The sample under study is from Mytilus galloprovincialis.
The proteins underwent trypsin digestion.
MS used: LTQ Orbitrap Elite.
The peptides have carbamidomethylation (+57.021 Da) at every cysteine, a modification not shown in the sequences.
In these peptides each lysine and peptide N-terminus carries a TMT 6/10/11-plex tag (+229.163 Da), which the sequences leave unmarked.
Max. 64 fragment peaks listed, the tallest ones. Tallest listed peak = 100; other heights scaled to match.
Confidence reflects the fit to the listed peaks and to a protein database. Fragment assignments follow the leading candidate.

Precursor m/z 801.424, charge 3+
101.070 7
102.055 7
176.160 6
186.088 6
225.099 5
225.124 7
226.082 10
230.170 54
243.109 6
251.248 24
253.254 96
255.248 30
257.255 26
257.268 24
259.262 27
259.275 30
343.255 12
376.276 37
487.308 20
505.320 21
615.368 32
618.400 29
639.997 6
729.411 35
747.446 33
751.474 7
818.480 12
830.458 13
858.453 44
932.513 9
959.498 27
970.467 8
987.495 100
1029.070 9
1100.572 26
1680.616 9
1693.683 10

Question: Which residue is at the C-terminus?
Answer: K = lysine.

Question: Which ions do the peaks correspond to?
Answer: 376.276 = y1, 505.320 = y2, 618.400 = y3, 747.446 = y4, 818.480 = y5, 343.255 = b1, 487.308 = b3, 615.368 = b4, 729.411 = b5, 858.453 = b6, 987.495 = b7, 1100.572 = b8, 970.467 = b7-NH3, 830.458 = a6, 959.498 = a7, 186.088 = internal NA, 243.109 = internal QN, 101.070 = imm(Q), 102.055 = imm(E), 230.170 = tag ion

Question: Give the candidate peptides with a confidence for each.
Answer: {"IGSQNEEIQNQNAELEK": "99%"}

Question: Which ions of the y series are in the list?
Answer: y1, y2, y3, y4 and y5.